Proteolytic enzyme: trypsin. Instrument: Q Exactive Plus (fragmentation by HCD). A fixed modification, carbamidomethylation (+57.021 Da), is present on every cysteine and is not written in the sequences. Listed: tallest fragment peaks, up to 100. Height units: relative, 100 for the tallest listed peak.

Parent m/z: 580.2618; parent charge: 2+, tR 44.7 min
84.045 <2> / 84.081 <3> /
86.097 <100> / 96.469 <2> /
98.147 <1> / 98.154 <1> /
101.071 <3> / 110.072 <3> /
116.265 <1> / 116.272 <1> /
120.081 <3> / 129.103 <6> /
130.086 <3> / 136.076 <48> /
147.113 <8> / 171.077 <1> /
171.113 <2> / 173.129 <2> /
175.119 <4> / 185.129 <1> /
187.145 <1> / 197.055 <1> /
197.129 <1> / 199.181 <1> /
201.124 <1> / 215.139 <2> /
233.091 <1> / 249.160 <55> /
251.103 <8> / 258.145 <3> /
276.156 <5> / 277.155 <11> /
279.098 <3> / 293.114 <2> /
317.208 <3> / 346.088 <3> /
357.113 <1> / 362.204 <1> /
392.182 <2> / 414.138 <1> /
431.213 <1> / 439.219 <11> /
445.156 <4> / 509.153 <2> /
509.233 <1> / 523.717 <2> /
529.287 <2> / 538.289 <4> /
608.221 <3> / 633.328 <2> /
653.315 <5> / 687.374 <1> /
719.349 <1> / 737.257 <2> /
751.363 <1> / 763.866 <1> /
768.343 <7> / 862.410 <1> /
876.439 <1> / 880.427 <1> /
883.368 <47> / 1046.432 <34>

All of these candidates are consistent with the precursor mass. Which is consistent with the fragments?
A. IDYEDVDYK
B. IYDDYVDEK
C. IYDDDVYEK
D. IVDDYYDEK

Option: C; peptide: IYDDDVYEK. Tally of matched b and y ions: 5 for A, 9 for B, 11 for C and 4 for D.

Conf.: very strong, 99%
Explained peaks: imm. E-H2O at 84.05; imm. K-NH3 at 84.08; imm. L/I at 86.10; y1-H2O at 129.10; y1-NH3 at 130.09; imm. Y at 136.08; y1 at 147.11; a2 at 249.16; YD-CO internal at 251.10; y2-H2O at 258.15; y2 at 276.16; b2 at 277.16; YD internal at 279.10; YE internal at 293.11; DDD internal at 346.09; b3 at 392.18; y3 at 439.22; DDDV internal at 445.16; YDDD internal at 509.15; y8^2 at 523.72; y4 at 538.29; y5 at 653.32; y6 at 768.34; y7 at 883.37; y8 at 1046.43